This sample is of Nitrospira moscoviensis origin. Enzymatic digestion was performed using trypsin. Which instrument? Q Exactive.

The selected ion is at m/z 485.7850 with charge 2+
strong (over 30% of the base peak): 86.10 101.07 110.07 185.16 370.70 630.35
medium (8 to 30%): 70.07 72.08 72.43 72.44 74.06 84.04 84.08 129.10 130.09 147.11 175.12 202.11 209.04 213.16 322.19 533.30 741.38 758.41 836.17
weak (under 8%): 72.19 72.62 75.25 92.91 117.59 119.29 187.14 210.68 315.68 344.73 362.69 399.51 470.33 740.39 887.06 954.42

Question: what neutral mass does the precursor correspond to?
M = (m/z − 1.00728) × 2 = 969.555 Da.

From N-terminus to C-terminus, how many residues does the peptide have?
Number of residues: 9.

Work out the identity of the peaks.
70.07 = immonium P, 72.08 = immonium V, 74.06 = immonium T, 84.04 = immonium Q-NH3, 86.10 = immonium L/I, 101.07 = immonium Q, 175.12 = y1, 185.16 = a2, 213.16 = b2, 315.68 = y6(2+), 370.70 = y7-H2O(2+), 533.30 = y5, 630.35 = y6, 741.38 = y7-NH3, 758.41 = y7

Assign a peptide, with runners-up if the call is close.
{"IVQPSGTIR": "99%"}

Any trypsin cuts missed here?
Missed cleavages: none.

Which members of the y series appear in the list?
y1, y5, y6 and y7.